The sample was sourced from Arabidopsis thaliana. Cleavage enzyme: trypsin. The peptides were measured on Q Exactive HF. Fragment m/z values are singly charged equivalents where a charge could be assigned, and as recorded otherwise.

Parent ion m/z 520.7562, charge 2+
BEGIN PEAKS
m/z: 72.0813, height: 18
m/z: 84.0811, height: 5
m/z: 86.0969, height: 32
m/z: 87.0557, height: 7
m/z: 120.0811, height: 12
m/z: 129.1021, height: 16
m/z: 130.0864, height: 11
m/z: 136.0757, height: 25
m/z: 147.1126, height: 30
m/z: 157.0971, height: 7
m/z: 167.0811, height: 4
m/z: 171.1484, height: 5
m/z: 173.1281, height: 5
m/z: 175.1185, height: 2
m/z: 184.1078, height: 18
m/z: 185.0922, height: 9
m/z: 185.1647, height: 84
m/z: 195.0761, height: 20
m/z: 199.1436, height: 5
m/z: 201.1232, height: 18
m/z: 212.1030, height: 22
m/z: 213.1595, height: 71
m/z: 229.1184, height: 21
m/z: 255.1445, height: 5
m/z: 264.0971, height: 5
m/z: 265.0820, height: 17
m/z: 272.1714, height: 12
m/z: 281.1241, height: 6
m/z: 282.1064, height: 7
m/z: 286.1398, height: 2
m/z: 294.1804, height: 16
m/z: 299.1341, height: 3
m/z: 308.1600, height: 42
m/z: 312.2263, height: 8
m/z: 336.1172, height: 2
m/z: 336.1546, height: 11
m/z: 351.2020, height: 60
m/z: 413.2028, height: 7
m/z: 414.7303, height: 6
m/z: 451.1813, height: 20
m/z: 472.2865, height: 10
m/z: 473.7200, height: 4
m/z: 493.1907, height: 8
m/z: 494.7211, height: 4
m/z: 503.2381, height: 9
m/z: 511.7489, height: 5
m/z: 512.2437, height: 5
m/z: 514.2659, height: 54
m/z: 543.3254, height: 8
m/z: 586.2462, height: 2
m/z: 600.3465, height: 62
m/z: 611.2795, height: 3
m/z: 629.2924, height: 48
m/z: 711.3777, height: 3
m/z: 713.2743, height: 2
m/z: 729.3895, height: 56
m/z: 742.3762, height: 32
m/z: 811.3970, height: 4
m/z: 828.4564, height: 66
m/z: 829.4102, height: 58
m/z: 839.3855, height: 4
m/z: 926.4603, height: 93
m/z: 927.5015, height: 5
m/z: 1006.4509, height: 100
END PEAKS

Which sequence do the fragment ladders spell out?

At charge 2+, a precursor m/z of 520.7562 gives a neutral mass of 1039.498 Da.

Reading from the C-terminal end, the y series starts at water plus a proton (19.018):
y1 147.1126: +128.0948 = K
y2 294.1804: +147.0678 = F
y3 351.2020: +57.0216 = G
y4 514.2659: +163.0639 = Y
y5 629.2924: +115.0265 = D
y6 742.3762: +113.0838 = L/I
y7 829.4102: +87.0340 = S
y8 926.4603: +97.0501 = P
Intact peptide (MH+) less the final y ion: 114.04 = N

For the b series, read from the N-terminus and start from a proton (1.007):
b2 212.1030: +211.0957 = a gap, perhaps N + P
b3 299.1341: +87.0311 = S

The spectrum is assigned to NPSLDYGFK, calculated mass 1039.497 Da. The mass differences alone cannot distinguish L from I.

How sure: almost certain, 99%
Fragment ions: imm. K-NH3 at 84.0811, imm. L/I at 86.0969, a1 at 87.0557, imm. F at 120.0811, y1-H2O at 129.1021, y1-NH3 at 130.0864, imm. Y at 136.0757, y1 at 147.1126, int. PS-CO at 157.0971, int. PS-H2O at 167.0811, int. SL-CO at 173.1281, a2 at 184.1078, int. PS at 185.0922, b2-NH3 at 195.0761, int. SL at 201.1232, b2 at 212.1030, int. LD at 229.1184, b3-H2O at 281.1241, b3-NH3 at 282.1064, y2 at 294.1804, b3 at 299.1341, int. DYG at 336.1172, y3 at 351.2020, int. PSLD at 413.2028, precursor-H2O(2+) at 511.7489, precursor-NH3(2+) at 512.2437, y4 at 514.2659, y5-H2O at 611.2795, y5 at 629.2924, y6 at 742.3762, y7-H2O at 811.3970, y7 at 829.4102, y8 at 926.4603